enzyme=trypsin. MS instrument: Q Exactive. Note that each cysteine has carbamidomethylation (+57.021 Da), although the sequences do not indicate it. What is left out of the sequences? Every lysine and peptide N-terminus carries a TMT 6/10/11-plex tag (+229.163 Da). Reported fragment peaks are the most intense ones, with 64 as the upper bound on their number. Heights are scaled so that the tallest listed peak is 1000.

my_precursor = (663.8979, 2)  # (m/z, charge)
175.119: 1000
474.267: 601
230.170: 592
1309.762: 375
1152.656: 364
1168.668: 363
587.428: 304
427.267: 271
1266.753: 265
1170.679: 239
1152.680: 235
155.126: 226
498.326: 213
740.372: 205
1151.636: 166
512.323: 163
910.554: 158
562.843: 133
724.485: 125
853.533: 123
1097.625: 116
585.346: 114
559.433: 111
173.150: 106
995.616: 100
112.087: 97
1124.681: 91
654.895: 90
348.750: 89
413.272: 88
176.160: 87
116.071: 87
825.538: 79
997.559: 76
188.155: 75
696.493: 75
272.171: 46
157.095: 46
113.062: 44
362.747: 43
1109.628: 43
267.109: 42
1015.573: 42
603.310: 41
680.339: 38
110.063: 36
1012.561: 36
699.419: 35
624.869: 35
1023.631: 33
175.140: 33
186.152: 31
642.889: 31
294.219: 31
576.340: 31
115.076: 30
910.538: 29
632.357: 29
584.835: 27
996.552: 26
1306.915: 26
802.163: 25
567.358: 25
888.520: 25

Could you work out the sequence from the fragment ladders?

Neutral mass 1325.781 Da (precursor m/z 663.8979, 2+).

From the C-terminus, the y series, with water plus one proton (19.018) as its origin:
y1 175.119: +156.101 = R
y 474.267: +299.148 = tentatively L/I + W, order unknown
y 603.310: +129.043 = E
y 740.372: +137.062 = H
MH+ - last y ion: 586.42 = K(+229.16) with the terminal +229.16

Here is the b series, read from the N-terminus and starting from a proton (1.007):
b1 587.428: +586.421 = K(+229.16) with the terminal +229.16
b2 724.485: +137.057 = H
b3 853.533: +129.048 = E
b4 910.554: +57.021 = G
b5 1023.631: +113.077 = L/I
b6 1152.680: +129.049 = E
Interval from the last b ion to the full peptide (MH+ less H2O): 156.10 = R

The match is the peptide KHEGLER. Its calculated mass is 1325.782 Da. Note that the steps do not separate L from I.

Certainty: 99%
Assigned peaks: 112.087: imm R-NH3 | 175.119: y1 | 230.170: tag ion | 474.267: y4 | 512.323: b5 2+ | 559.433: a1 | 587.428: b1 | 603.310: y5 | 654.895: precursor-H2O 2+ | 696.493: a2 | 724.485: b2 | 740.372: y6 | 825.538: a3 | 853.533: b3 | 910.554: b4 | 1023.631: b5 | 1124.681: a6 | 1152.680: b6